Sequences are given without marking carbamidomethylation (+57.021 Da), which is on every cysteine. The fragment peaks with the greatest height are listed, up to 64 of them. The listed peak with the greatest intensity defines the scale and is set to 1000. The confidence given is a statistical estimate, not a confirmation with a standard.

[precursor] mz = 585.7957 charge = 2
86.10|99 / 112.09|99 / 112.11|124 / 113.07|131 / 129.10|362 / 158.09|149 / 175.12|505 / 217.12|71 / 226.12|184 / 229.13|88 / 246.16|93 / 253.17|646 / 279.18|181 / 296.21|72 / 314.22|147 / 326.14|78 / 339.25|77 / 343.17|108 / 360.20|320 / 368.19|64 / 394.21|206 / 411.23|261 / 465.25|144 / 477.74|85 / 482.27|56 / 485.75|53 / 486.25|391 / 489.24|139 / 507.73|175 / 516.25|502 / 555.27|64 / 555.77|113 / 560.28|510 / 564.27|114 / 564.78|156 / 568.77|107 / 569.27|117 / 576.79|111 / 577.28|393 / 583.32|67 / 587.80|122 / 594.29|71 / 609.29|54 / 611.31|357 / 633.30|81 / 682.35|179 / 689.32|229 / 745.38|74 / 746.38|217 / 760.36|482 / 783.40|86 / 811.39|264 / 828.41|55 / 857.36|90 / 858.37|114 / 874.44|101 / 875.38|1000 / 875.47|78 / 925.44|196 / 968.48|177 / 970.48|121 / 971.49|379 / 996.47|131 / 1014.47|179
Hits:
1. (+26.02)-LRDAEAENAR, fairly confident
Modifications: an acetaldehyde adduct on the N-terminus
Calculated monoisotopic mass: 1169.5789 Da
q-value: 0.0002
Ion assignments:
86.10  imm(L/I)
112.09  imm(R-17)
112.11  a1
158.09  y1-17
175.12  y1
229.13  y2-17
246.16  y2
279.18  b2-17
296.21  b2
343.17  y3-17
360.20  y3
394.21  b3-17
411.23  b3
465.25  b4-17
482.27  b4
489.24  y4
507.73  y9-17(2+)
516.25  y9(2+)
560.28  y5
576.79  parent-18(2+)
577.28  parent-17(2+)
583.32  a5
594.29  b5-17
611.31  b5
682.35  b6
689.32  y6
760.36  y7
783.40  a7
811.39  b7
875.38  y8
925.44  b8
968.48  a9
996.47  b9

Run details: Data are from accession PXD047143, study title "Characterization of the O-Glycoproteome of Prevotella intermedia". The origin of the sample is Prevotella intermedia ATCC 25611 = DSM 20706. Conditions of this sample: strain: ATCC 25611. Peptides were produced with trypsin as the protease. MS used: Orbitrap Fusion Lumos.